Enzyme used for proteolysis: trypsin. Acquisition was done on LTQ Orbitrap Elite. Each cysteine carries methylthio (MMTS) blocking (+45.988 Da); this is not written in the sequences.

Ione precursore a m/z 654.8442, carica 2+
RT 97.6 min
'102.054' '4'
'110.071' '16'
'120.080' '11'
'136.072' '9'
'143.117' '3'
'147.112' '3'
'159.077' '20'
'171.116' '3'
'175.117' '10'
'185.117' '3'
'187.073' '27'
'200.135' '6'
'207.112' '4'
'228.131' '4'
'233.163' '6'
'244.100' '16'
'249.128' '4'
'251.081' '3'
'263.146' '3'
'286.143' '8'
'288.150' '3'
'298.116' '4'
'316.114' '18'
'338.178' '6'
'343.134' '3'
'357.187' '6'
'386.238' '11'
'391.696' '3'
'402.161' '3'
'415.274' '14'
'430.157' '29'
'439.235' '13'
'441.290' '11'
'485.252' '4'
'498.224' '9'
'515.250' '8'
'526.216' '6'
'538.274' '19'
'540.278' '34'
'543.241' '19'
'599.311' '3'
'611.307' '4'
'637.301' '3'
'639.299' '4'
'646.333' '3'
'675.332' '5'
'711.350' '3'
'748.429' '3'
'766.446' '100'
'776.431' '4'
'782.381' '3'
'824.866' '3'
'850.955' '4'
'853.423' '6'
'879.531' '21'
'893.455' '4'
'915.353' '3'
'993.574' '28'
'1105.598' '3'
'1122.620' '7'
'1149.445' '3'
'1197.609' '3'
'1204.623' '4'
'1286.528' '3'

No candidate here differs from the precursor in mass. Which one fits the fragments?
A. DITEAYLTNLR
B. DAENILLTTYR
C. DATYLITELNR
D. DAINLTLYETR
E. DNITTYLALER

B; DAENILLTTYR.

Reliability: very strong
Assignments: 766.446 (y6), 540.278 (y4), 430.157 (b4), 993.574 (y8), 187.073 (b2), 879.531 (y7), 159.077 (a2), 543.241 (b5), 316.114 (b3), 439.235 (y3), 175.117 (y1), 1122.620 (y9), 526.216 (b5-NH3), 853.423 (b8-NH3), 102.054 (imm E), 639.299 (b6-NH3), 402.161 (a4), 646.333 (parent-NH3(2+)), 1105.598 (y9-NH3), 748.429 (y6-H2O)